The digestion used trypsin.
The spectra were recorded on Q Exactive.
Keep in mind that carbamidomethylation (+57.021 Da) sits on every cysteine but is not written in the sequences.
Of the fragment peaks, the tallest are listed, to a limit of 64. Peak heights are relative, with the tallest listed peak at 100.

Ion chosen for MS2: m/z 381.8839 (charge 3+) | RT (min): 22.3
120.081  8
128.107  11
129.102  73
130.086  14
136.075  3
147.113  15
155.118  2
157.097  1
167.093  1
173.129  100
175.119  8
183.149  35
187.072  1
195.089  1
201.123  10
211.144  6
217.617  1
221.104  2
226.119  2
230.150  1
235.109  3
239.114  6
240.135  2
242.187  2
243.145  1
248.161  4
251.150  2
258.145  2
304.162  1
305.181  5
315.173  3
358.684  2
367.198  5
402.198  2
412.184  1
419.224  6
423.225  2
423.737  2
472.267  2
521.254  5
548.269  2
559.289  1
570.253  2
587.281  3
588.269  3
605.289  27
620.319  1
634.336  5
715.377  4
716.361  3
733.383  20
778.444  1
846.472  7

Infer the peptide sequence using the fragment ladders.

Given a precursor m/z of 381.8839 and a charge of 3+, the neutral mass equals 1142.630 Da.

Starting from water plus a proton (19.018), the y series reads from the C-terminus:
y1 147.113: +128.095 = K
y2 248.161: +101.048 = T
y3 305.181: +57.020 = G
y4 419.224: +114.043 = N
y5 548.269: +129.045 = E
y6 605.289: +57.020 = G
y7 733.383: +128.094 = K
y8 846.472: +113.089 = L/I
The last y ion falls 297.17 short of MH+, which corresponds to an open gap

Putting the steps together: (297.17 Da)LKGENGTK. This is not a full sequence. L is written for L/I.

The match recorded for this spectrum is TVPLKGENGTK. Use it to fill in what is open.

297.17 = TVP (calculated 297.169)
The peptide's calculated mass is 1142.630 Da.

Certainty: confident
Peak identities: 147.113 -> y1; 248.161 -> y2; 305.181 -> y3; 419.224 -> y4; 548.269 -> y5; 605.289 -> y6; 733.383 -> y7; 367.198 -> y7 2+; 846.472 -> y8; 423.737 -> y8 2+; 472.267 -> y9 2+; 201.123 -> b2; 129.102 -> y1-H2O; 130.086 -> y1-NH3; 230.150 -> y2-H2O; 402.198 -> y4-NH3; 587.281 -> y6-H2O; 588.269 -> y6-NH3; 715.377 -> y7-H2O; 716.361 -> y7-NH3; 358.684 -> y7-NH3 2+; 173.129 -> a2; 183.149 -> internal PL-CO; 187.072 -> internal GE; 211.144 -> internal PL; 242.187 -> internal LK